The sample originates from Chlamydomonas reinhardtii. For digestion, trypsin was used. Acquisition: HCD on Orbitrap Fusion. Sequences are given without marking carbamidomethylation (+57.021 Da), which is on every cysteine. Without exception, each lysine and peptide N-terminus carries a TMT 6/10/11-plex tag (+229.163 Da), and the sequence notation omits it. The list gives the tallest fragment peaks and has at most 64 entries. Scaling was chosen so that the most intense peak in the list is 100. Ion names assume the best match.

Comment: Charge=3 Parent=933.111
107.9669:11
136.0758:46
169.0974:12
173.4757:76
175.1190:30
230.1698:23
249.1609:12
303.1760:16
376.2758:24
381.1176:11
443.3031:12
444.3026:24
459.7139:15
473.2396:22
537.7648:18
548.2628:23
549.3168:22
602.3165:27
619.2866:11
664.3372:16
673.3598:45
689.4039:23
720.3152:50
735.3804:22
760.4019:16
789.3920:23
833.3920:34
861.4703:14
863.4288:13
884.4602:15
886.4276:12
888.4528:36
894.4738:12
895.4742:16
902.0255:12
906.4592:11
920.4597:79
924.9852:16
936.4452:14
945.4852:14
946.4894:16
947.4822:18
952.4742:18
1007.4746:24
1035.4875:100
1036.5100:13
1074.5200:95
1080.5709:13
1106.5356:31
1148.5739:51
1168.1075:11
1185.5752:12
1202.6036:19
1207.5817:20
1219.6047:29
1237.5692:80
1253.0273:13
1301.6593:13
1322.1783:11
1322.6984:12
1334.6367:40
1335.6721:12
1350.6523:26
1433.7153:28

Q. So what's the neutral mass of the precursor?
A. First m/z − 1.00728, then × 3: 2796.311 Da.

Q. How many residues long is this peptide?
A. It contains 23 residues.

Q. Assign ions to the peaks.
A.
ion	m/z
y1 +R	175.12
y4 +NCV	548.26
y6 +GD	720.32
y7 +L	833.39
y8 +L	946.49
y9 +Q	1074.52
y9++	537.76
y10 +Q	1202.60
y11 +V	1301.66
b6	789.39
b7 +M[+15.9949]	936.45
b8 +A	1007.47
b9 +V	1106.54
b10 +T	1207.58
y10-NH3	1185.58
whole tag	230.17

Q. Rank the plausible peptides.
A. NSAGTEM[+15.9949]AVTCEVQQLLGDNCVR
ID confidence: near certain, 99%

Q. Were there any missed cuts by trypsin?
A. No.

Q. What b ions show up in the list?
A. b6, b7, b8, b9 and b10.

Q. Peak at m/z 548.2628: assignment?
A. m/z 548.2628 is due to y4, that is, the last 4 residues (NCVR), charge 1+.